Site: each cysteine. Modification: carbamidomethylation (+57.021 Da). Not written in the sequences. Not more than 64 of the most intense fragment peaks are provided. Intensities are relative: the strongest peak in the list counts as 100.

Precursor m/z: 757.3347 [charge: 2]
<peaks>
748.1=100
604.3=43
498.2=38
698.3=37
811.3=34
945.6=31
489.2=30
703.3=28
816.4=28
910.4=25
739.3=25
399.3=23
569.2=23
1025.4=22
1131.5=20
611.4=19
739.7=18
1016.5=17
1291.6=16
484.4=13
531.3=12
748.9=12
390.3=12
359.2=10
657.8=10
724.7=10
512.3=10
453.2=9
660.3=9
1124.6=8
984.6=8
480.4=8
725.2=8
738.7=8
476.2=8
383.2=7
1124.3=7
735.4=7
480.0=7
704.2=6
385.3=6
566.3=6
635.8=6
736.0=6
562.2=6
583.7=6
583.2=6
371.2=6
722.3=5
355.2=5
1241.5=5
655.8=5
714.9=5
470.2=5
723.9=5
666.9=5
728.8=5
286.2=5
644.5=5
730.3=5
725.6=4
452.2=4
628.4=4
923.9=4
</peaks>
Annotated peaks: 390.3 is y(3), 489.2 is y(4), 604.3 is y(5), 703.3 is y(6), 816.4 is y(7), 945.6 is y(8), 1016.5 is y(9), 1131.5 is y(10), 566.3 is y(10)++, 1291.6 is y(11), 714.9 is y(12)++, 383.2 is b(3), 498.2 is b(4), 569.2 is b(5), 698.3 is b(6), 811.3 is b(7), 910.4 is b(8), 1025.4 is b(9), 1124.6 is b(10), 480.0 is b(4)-H2O, 355.2 is a(3), 470.2 is a(4), 748.1 is precursor-H2O++, 704.2 is y(6) 13C
Top hit: (fo)-GHCDAELVDVTNR - probable
Monoisotopic mass: 1512.6627 Da
Matched intensity: 62%
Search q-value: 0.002
From protein: Clathrin heavy chain (AB1Y20_005212, A0AB34J4Q6)
Observed mass: 1512.655 Da
Order not shown by the fragments: T11-R13

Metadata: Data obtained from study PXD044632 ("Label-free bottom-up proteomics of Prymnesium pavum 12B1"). The sample was obtained from Prymnesium parvum. The sample: strain: 12B1; material: lyophilized cell pellet; extract: tryptic peptides (urea/SDS lysate). Proteolysis: trypsin. Instrument used: Orbitrap Fusion. Fragmentation used: CID. Fragment masses are of low resolution, good to about 0.5 m/z.